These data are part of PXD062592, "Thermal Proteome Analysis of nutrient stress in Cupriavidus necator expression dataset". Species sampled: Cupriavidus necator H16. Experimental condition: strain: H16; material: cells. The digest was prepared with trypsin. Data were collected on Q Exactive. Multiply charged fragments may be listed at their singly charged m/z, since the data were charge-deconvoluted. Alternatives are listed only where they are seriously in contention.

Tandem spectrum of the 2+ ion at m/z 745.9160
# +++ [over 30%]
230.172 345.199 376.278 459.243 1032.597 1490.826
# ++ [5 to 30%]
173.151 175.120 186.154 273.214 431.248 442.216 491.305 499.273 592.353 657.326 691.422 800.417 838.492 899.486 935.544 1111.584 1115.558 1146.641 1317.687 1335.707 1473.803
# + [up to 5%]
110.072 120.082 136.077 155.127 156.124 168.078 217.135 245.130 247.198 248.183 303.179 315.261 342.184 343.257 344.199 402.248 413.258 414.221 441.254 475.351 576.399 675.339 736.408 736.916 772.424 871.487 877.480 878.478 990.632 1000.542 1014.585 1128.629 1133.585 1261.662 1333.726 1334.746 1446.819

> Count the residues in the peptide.
Peptide length = 9 residues.

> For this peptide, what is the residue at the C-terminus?
Lysine, symbol K.

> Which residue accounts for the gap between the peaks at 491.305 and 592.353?
The two peaks differ by 101.048; this matches threonine (T), residue mass 101.048.

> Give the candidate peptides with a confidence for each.
- [+229.1629]-DNPPFVTDK[+229.1629] (99%)

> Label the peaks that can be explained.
{"y1": 376.28, "y2": 491.31, "y3": 592.35, "y4": 691.42, "y5": 838.49, "y6": 935.54, "y7": 1032.60, "y8": 1146.64, "b1": 345.20, "b2": 459.24, "b5": 800.42, "b6": 899.49, "b7": 1000.54, "b8": 1115.56, "y7-H2O": 1014.59, "y8-H2O": 1128.63, "b2-NH3": 442.22, "a2": 431.25, "a5": 772.42, "a6": 871.49, "prec-H2O^2": 736.92, "prec": 1490.83, "int(PF-CO)": 217.14, "int(PF)": 245.13, "int(PPF)": 342.18, "int(PFV)": 344.20, "int(PPFV)": 441.25, "int(PPFVTD)": 657.33, "F immonium": 120.08, "tag ion": 230.17}

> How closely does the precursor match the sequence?
m/z calculated: 745.9164. Resulting error: -0.5 ppm.